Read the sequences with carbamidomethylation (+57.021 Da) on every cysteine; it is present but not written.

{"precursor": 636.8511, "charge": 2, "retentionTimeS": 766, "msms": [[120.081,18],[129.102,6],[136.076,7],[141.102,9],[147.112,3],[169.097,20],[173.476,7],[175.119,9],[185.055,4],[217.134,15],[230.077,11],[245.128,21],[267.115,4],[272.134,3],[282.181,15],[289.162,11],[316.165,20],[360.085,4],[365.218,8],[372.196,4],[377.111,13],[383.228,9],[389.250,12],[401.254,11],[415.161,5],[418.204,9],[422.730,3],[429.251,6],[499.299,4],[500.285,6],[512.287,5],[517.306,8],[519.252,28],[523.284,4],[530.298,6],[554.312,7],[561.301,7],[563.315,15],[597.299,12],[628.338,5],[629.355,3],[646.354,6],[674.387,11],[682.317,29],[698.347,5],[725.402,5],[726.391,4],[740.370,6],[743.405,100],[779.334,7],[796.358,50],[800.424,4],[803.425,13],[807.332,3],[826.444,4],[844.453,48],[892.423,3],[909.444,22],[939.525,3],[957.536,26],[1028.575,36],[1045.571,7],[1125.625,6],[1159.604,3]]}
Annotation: 147.11 [y1], 389.25 [y2], 517.31 [y3], 646.35 [y4], 743.41 [y5], 844.45 [y6], 422.73 [y6^2], 957.54 [y7], 1028.58 [y8], 1125.63 [y9], 563.32 [y9^2], 245.13 [b2], 316.17 [b3], 429.25 [b4], 530.30 [b5], 129.10 [y1-H2O], 499.30 [y3-H2O], 500.29 [y3-NH3], 725.40 [y5-H2O], 826.44 [y6-H2O], 939.53 [y7-H2O], 554.31 [y9-H2O^2], 512.29 [b5-H2O], 217.13 [a2], 401.25 [a4], 628.34 [p-NH3^2], 141.10 [PA-CO internal], 169.10 [PA internal], 282.18 [PAL internal], 383.23 [PALT internal], 597.30 [PEQK(gg) internal], 120.08 [immonium F]
Matches:
- FPALTPEQK(gg)K | near certain
PTMs: a diglycine remnant of ubiquitin on K9
Monoisotopic mass: 1271.6874 Da
Organism: Mus musculus
Precursor neutral mass: 1271.688 Da
Residues the ladder does not order: none

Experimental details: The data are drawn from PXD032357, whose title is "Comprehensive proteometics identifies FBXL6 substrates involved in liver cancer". Organism: Mus musculus. The study asks how FBXL6 overexpression in hepatocytes drives hepatocellular carcinoma by profiling ubiquitinated proteins. Liver tissues were compared: normal liver, tumour-adjacent tissue and HCC tumours from Fbxl6 LSL;Alb-Cre and Alb-Cre mice, with two replicates per tissue group. The sample: material: liver tissue; health: hepatocellular carcinoma. Enzyme: trypsin. The instrument was Orbitrap Fusion, and the fragmentation method was HCD.